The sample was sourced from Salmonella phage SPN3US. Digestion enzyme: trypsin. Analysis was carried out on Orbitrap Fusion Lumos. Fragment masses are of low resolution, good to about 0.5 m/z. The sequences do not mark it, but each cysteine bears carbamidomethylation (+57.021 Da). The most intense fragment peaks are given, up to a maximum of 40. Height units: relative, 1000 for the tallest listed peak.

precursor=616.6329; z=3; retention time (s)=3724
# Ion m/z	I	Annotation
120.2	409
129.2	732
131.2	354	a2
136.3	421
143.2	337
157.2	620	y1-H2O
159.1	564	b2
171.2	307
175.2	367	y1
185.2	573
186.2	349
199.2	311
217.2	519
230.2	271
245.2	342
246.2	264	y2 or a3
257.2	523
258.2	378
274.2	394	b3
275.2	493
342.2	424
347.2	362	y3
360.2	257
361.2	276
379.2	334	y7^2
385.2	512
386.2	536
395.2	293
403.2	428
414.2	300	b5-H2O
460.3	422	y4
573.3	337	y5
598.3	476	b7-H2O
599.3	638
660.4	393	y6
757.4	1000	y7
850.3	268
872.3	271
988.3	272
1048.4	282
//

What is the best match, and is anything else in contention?
SADASLADMNDPSLITAR
Probability correct: 99%

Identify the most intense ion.
m/z 757.4, ion y7, the last 7 residues (PSLITAR), charge 1+.

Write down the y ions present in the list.
y1, y3, y4, y5, y6 and y7.